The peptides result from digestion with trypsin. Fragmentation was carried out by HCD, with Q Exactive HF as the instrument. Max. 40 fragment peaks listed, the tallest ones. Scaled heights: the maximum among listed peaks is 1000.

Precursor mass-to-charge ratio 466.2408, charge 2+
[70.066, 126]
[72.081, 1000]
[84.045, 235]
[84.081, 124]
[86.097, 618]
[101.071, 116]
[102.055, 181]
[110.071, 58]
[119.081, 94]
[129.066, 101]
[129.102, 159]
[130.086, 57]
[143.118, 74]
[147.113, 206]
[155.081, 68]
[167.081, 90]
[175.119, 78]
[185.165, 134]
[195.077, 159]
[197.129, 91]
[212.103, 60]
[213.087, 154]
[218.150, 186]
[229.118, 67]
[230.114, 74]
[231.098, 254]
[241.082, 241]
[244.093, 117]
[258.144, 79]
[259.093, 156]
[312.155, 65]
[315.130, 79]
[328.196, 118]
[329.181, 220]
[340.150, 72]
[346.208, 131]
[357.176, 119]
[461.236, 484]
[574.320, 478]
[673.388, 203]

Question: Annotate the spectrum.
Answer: immonium V (72.08), immonium E-H2O (84.05), immonium K-NH3 (84.08), immonium L/I (86.10), immonium Q (101.07), a1 (102.06), y1-H2O (129.10), y1-NH3 (130.09), y1 (147.11), y2 (218.15), int EV (229.12), a2 (231.10), b2-H2O (241.08), int DQ (244.09), b2 (259.09), int DQA (315.13), y6-H2O²⁺ (328.20), y3-NH3 (329.18), b3-H2O (340.15), y3 (346.21), int LDQ (357.18), y4 (461.24), y5 (574.32), y6 (673.39)

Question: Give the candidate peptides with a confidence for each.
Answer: EEVLDQAK [99%]